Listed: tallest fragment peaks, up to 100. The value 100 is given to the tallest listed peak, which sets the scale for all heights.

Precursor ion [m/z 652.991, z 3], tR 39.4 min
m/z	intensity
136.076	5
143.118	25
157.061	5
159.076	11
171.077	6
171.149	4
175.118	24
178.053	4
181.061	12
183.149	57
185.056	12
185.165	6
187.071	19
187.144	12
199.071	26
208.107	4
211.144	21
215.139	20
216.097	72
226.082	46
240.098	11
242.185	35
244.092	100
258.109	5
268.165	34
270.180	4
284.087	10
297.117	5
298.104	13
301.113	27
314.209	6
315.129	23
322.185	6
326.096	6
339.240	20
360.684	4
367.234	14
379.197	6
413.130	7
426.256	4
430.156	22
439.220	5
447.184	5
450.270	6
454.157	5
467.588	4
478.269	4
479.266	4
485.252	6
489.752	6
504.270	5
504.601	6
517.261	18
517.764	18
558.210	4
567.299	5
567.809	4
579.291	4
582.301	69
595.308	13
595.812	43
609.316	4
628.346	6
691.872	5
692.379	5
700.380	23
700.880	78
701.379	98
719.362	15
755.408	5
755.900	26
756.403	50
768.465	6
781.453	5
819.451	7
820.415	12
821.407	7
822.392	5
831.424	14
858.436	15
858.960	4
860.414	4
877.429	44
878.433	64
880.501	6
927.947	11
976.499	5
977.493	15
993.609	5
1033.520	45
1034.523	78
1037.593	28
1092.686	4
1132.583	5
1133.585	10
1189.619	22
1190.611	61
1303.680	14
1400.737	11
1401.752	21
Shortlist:
- NEGEQPIGVGVGTHPYFR (very strong, 99%)
PTMs: none
Explained intensity: 41%
Bonds covered: 15 of 17
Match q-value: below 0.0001
From protein: Aldose 1-epimerase (RAM_43300, A0A9R0P693)
Order not fixed by the main ion series: N1-E2, P6-I7
Matched peaks:
m/z 136.076: Imm-Y
m/z 175.118: y1
m/z 216.097: a2
m/z 226.082: b2-H2O
m/z 244.092: b2
m/z 268.165: PIG internal
m/z 270.180: IGV internal
m/z 284.087: b3-NH3
m/z 297.117: GEQ-H2O internal
m/z 301.113: b3
m/z 315.129: GEQ internal
m/z 322.185: y2
m/z 367.234: PIGV internal
m/z 413.130: b4-NH3
m/z 430.156: b4
m/z 439.220: y7(2+)
m/z 485.252: y3
m/z 517.261: y9(2+)
m/z 517.764: y9(2+) isotope
m/z 558.210: b5
m/z 582.301: y4
m/z 595.308: y11(2+)
m/z 691.872: y13-NH3(2+)
m/z 692.379: y13-NH3(2+) isotope
m/z 700.380: y13(2+)
m/z 719.362: y5
m/z 755.408: y14-H2O(2+)
m/z 755.900: y14-NH3(2+)
m/z 820.415: y6
m/z 860.414: y7-NH3
m/z 877.429: y7
m/z 976.499: y8
m/z 1033.520: y9
m/z 1132.583: y10
m/z 1189.619: y11

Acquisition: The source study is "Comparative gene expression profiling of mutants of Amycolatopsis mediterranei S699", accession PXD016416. The sample under study is from Amycolatopsis mediterranei S699. Recorded for this sample: material: cells. Proteins were cut into peptides with trypsin. The experiment used Q Exactive as its mass spectrometer.